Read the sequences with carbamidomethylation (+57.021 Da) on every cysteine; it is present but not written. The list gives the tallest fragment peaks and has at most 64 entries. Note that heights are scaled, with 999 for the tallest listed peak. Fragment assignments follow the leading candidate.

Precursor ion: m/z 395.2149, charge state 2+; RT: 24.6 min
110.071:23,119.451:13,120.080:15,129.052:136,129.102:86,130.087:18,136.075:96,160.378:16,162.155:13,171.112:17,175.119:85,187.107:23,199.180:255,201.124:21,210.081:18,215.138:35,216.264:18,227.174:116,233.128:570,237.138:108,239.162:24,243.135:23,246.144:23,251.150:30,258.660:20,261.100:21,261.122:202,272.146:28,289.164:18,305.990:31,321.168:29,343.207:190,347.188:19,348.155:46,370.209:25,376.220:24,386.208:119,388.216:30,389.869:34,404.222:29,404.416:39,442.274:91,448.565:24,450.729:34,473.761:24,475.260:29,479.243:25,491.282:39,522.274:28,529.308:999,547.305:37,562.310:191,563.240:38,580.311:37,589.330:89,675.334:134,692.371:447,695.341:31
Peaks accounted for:
175.119: y1 +R
343.207: y3 +PA
442.274: y4 +V
529.308: y5 +S
692.371: y6 +Y
261.122: b2 +PY
348.155: b3 +S
233.128: a2
386.208: p-H2O 2+
187.107: internal SV
136.075: imm Y
Top hit: PYSVPAR
Probability correct: 95%
Calculated mass: 788.4181 Da; Precursor mass error: -3.6 ppm; Intensity explained: 58%; Bond coverage: 5 of 6; Observed mass: 788.415 Da

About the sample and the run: The sample analysed here came from Homo sapiens. The fragments were produced by HCD.